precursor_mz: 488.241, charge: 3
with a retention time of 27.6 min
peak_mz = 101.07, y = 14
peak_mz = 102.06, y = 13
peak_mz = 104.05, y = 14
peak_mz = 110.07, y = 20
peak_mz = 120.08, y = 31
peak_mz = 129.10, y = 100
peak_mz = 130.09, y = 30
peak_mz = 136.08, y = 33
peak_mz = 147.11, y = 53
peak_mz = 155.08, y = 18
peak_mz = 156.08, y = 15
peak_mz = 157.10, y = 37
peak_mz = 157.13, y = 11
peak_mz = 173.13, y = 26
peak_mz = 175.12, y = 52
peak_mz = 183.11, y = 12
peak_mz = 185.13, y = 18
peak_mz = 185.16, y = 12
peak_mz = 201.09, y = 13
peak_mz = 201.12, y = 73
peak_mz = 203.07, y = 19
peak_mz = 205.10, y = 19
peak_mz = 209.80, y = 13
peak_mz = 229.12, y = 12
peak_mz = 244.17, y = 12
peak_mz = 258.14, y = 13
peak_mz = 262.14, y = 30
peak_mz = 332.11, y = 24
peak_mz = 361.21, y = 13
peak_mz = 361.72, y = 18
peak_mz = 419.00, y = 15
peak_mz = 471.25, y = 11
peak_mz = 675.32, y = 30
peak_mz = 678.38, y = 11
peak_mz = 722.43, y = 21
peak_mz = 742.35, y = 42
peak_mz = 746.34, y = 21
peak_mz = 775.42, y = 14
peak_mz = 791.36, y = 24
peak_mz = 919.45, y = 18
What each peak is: 147.11 [y(1)], 262.14 [y(2)], 361.21 [y(3)], 791.36 [y(7)], 919.45 [y(8)], 675.32 [y(12)++], 201.12 [b(2)], 129.10 [y(1)-H2O], 130.09 [y(1)-NH3], 183.11 [b(2)-H2O], 173.13 [a(2)], 332.11 [internal SDE], 102.06 [imm(E)], 104.05 [imm(M)]
Leading candidate: LSDEVKDSPMVDK
Confidence: firm
Elemental formula: C61H103N15O24S
Intensity explained: 47%
Cleavages seen: 7 of 12
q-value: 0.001
Neutral mass: 1461.701 Da
Peptide ends: one end was not made by the enzyme
Residues whose order the peaks leave open: D3-V5, D7-M10

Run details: Digestion protease: trypsin. Acquisition was done on Q Exactive HF.